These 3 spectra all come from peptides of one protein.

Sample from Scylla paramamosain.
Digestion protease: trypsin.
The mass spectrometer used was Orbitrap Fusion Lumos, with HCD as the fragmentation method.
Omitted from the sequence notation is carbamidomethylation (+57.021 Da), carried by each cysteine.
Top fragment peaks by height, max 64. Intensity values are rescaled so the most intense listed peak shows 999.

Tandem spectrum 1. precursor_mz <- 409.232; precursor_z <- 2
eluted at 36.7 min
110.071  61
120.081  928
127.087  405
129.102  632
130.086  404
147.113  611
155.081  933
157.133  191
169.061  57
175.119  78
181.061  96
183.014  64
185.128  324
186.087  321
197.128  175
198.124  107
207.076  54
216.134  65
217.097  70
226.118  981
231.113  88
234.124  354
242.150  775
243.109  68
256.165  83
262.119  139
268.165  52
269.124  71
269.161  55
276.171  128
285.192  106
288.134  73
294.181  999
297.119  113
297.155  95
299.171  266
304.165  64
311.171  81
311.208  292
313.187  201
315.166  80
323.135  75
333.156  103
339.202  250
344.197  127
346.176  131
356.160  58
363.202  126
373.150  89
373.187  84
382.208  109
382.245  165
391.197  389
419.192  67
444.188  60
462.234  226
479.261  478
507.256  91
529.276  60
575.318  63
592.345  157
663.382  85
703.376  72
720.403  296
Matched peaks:
147.113 y1 +K
294.181 y2 +F
479.261 y4 +AN
592.345 y5 +L
663.382 y6 +A
720.403 y7 +G
155.081 b2 +PG
226.118 b3 +A
339.202 b4 +L
129.102 y1-H2O
130.086 y1-NH3
276.171 y2-H2O
391.197 y3-NH3
462.234 y4-NH3
575.318 y5-NH3
703.376 y7-NH3
507.256 b6-NH3
127.087 a2
198.124 a3
311.208 a4
157.133 int. AL-CO
185.128 int. AL
186.087 int. AN
234.124 int. NF-CO
242.150 int. GAL
256.165 int. ALA
262.119 int. NF
299.171 int. LAN
313.187 int. GALA
333.156 int. ANF
120.081 imm F
Best match: PGALANFK, probability 0.99

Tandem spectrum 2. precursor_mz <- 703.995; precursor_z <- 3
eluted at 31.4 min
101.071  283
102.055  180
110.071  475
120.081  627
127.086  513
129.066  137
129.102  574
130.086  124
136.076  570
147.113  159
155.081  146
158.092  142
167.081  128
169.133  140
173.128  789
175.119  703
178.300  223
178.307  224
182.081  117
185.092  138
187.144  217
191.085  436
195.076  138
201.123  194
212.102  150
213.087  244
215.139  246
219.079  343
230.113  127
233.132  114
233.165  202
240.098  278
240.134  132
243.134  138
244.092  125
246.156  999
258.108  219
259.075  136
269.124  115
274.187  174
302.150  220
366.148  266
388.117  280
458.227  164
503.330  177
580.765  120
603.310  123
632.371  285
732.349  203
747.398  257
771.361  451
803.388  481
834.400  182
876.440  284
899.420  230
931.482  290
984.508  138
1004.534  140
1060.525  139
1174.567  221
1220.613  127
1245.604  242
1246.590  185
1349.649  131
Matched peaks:
175.119 y1 +R
246.156 y2 +A
603.310 y5 +EID
732.349 y6 +E
803.388 y7 +A
931.482 y8 +K
1060.525 y9 +E
1174.567 y10 +N
1245.604 y11 +A
219.079 b2 +M(ox)A
366.148 b3 +F
158.092 y1-NH3
155.081 b2-CH4SO
302.150 b3-CH4SO
191.085 a2
458.227 int. EKAE
101.071 imm Q
102.055 imm E
120.081 imm F
Best match: M(ox)AFIEQEANEKAEEIDAR, probability 0.99

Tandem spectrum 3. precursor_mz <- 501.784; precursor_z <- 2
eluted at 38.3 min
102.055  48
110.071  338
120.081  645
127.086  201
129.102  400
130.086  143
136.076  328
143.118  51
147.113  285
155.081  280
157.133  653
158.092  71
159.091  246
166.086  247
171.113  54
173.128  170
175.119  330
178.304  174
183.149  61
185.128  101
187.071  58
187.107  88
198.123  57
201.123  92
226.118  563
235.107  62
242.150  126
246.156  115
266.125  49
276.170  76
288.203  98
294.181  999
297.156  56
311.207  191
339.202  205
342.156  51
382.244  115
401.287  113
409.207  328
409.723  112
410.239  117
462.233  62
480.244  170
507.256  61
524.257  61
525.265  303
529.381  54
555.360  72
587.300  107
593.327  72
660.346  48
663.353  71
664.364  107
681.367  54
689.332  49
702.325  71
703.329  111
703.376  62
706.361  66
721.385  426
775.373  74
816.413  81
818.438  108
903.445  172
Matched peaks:
147.113 y1 +K
294.181 y2 +F
409.207 y3 +N(deam)
480.244 y4 +A
593.327 y5 +L
664.364 y6 +A
721.385 y7 +G
818.438 y8 +P
409.723 y8^2
185.128 b2 +AI
339.202 b4 +PG
410.239 b5 +A
129.102 y1-H2O
130.086 y1-NH3
276.170 y2-H2O
462.233 y4-H2O
157.133 a2
311.207 a4
382.244 a5
127.086 int. PG-CO
155.081 int. PG
187.071 int. AN(deam)
226.118 int. PGA
242.150 int. GAL
525.265 int. PGALAN(deam)
120.081 imm F
Best match: AIPGALAN(deam)FK, probability 0.99

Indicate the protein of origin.
Uncharacterized protein (O3P69_015884, A0AAW0T7W8).

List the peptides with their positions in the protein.
MAFIEQEANEKAEEIDAR (16-33), AIPGALANFK (147-156), PGALANFK (149-156).

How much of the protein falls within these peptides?
28 of 227 residues; coverage 12%.